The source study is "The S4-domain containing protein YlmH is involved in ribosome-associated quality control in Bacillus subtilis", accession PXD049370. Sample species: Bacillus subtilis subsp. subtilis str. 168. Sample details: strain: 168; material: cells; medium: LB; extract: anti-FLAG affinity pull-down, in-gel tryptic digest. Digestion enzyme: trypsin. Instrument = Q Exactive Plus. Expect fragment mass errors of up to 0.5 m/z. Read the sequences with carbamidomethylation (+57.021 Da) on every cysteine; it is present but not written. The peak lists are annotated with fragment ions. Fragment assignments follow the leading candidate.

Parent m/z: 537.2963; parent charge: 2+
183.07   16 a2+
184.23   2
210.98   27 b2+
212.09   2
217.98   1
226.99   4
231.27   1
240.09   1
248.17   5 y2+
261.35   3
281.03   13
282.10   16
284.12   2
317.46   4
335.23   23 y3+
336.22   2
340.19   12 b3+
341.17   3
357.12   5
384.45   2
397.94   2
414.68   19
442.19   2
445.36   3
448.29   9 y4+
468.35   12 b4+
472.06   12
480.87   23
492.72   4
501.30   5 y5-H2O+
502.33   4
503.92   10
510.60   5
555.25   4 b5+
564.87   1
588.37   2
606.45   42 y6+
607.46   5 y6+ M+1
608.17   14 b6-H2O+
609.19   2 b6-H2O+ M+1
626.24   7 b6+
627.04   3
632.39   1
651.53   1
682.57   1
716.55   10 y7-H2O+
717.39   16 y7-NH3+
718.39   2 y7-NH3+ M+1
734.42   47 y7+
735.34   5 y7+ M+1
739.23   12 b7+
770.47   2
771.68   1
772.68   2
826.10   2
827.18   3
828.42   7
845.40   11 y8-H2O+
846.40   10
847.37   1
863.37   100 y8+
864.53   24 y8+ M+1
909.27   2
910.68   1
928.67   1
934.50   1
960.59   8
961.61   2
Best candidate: (+26)-LAEQSALSTK (prob. 80%); else anything else (prob. 20%)